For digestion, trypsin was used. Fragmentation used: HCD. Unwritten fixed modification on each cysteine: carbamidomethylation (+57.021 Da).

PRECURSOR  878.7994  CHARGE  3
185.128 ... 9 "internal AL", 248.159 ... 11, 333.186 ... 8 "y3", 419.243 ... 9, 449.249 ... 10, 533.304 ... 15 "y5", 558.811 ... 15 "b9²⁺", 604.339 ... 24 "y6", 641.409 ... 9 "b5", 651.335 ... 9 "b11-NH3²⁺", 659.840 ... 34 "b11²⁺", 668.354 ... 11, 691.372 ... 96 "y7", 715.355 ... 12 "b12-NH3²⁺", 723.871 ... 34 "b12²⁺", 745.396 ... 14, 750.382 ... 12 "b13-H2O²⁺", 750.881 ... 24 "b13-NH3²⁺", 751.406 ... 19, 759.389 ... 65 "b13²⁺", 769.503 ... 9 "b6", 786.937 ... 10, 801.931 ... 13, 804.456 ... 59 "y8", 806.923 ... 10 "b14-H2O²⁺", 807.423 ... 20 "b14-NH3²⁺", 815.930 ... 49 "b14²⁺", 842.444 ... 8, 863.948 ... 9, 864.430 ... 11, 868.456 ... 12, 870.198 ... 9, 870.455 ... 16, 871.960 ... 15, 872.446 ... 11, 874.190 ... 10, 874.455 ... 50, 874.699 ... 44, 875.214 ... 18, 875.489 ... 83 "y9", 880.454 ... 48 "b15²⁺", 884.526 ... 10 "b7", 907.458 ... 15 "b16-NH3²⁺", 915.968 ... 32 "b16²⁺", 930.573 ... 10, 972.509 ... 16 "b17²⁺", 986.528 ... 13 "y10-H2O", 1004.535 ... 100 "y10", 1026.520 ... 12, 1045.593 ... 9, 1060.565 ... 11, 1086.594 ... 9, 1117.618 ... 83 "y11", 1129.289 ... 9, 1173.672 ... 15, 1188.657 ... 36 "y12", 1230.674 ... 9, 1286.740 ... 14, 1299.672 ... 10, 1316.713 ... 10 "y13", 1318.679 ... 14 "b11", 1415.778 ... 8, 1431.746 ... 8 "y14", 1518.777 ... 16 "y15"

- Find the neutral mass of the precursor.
  The value is 2633.376 Da, the product of (m/z − 1.00728) and 3.

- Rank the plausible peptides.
  KRKVEKDTMSDQALEALSASLGTR (very strong, 99%)

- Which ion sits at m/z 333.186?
  m/z 333.186 represents y3, namely the last 3 residues (GTR), charge 1+.

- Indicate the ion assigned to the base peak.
  Identity of m/z 1004.535: y10 - the last 10 residues (EALSASLGTR), charge 1+.